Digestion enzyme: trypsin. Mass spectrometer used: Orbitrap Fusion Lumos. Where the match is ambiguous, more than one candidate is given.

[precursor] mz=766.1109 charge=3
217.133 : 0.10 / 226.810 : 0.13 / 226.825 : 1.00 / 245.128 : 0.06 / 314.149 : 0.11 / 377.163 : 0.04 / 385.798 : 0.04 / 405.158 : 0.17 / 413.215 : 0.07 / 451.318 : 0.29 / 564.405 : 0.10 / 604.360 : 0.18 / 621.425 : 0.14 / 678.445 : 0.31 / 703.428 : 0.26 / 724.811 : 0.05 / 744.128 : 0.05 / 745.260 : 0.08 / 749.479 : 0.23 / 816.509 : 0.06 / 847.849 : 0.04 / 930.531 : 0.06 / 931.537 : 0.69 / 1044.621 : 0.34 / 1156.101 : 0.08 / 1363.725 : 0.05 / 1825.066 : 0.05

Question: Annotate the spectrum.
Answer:
| m/z | ion |
|---|---|
| 451.318 | y1 |
| 564.405 | y2 |
| 621.425 | y3 |
| 678.445 | y4 |
| 749.479 | y5 |
| 604.360 | b3 |
| 703.428 | b4 |
| 816.509 | b5 |
| 931.537 | b6 |
| 1044.621 | b7 |
| 217.133 | internal-PF-CO |
| 245.128 | internal-PF |
| 405.158 | internal-PFC(+57.02) |

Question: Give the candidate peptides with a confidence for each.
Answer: (+304.21)-VAEVIDIPFC(+57.02)VAGGIK(+304.21)
Certainty: 99%
Other candidates: none in contention

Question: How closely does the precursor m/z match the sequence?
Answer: From the calculated m/z, 766.1125, an error of -2.1 ppm follows.

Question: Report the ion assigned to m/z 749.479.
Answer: m/z 749.479 is y5: the last 5 residues (AGGIK), charge 1+.

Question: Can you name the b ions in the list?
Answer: b3, b4, b5, b6 and b7.

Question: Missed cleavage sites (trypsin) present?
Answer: No, none.